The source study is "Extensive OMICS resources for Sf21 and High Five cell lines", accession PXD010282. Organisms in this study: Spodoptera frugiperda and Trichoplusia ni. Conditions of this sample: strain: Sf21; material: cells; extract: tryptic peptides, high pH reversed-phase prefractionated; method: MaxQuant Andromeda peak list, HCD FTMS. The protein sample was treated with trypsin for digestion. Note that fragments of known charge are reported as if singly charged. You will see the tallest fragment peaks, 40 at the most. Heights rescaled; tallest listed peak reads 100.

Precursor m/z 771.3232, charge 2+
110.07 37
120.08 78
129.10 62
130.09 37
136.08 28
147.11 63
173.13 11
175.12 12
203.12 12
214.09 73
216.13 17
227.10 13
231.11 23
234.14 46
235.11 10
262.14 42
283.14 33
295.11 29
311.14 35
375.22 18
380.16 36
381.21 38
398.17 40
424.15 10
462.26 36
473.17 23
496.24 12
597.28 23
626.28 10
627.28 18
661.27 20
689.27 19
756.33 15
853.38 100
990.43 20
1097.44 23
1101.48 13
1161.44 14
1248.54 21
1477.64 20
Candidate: FM(+15.99)EQHPEMDFSK
Assignment confidence: 0.99
Modified residues: oxidation on M2 | Calculated monoisotopic mass: 1540.6327 Da | Matched intensity: 62% | Bonds covered: 10 of 11 | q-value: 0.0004 | Stretches of unproven order: F1-M2
What each peak is: 110.07 is immonium H | 120.08 is immonium F | 129.10 is y1-H2O | 130.09 is y1-NH3 | 147.11 is y1 | 216.13 is y2-H2O | 227.10 is PE internal | 231.11 is b2-CH4SO | 234.14 is y2 | 235.11 is FS internal | 295.11 is b2 | 381.21 is y3 | 424.15 is b3 | 473.17 is PEMD internal | 496.24 is y4 | 627.28 is y5 | 661.27 is a5 | 689.27 is b5 | 756.33 is y6 | 853.38 is y7 | 990.43 is y8 | 1097.44 is b9-CH4SO | 1101.48 is y9-NH3 | 1161.44 is b9